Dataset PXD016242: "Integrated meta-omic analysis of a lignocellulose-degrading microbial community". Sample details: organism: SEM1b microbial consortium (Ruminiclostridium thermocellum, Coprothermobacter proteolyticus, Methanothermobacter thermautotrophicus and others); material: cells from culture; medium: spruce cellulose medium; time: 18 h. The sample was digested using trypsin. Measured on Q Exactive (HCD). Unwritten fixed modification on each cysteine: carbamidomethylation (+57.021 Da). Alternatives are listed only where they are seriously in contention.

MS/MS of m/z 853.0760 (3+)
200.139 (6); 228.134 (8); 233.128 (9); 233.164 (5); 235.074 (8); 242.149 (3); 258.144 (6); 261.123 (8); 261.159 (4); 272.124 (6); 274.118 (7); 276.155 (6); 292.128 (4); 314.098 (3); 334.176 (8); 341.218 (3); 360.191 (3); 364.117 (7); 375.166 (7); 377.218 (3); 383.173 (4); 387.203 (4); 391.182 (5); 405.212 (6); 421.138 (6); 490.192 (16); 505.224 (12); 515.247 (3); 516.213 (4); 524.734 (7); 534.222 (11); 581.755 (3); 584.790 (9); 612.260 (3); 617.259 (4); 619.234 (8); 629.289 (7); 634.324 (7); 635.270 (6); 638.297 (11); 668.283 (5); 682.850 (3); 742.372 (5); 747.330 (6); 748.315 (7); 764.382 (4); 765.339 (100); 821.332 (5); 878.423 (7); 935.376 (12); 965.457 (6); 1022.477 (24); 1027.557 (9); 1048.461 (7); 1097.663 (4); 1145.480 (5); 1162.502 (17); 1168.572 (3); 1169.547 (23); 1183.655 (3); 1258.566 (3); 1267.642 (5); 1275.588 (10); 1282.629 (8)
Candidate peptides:
1. M(ox)SEGITGENLNILFGSIPYNDEK, near certain, 99%
Molecular formula: C111H173N27O40S
Calculated monoisotopic mass: 2556.2054 Da
Matched intensity: 78%
Bonds covered: 19 of 22
Source protein: M18 family aminopeptidase (Cthe_0726, A3DDD2)
Organism: Acetivibrio thermocellus
Order not fixed by the main ion series: M1-S2, G7-E8, E22-K23
Annotated peaks: 200.139 is internal NL-CO; 228.134 is internal NL; 233.128 is internal PY-CO; 233.164 is internal LF-CO; 235.074 is b2; 258.144 is y2-H2O; 261.123 is internal PY; 261.159 is internal LF; 274.118 is internal FGS-H2O; 276.155 is y2; 292.128 is internal FGS; 341.218 is internal LNI; 364.117 is b3; 375.166 is internal PYN; 383.173 is y6 2+; 391.182 is y3; 405.212 is internal LFGS; 421.138 is b4; 490.192 is internal PYND; 505.224 is y4; 516.213 is b5-H2O; 534.222 is b5; 617.259 is b6-H2O; 619.234 is internal PYNDE; 635.270 is b6; 668.283 is y5; 747.330 is y6-H2O; 748.315 is y6-NH3; 765.339 is y6; 821.332 is b8; 878.423 is y7; 935.376 is b9; 965.457 is y8; 1022.477 is y9; 1048.461 is b10; 1145.480 is b11-NH3; 1162.502 is b11; 1169.547 is y10; 1258.566 is b12-NH3; 1275.588 is b12; 1282.629 is y11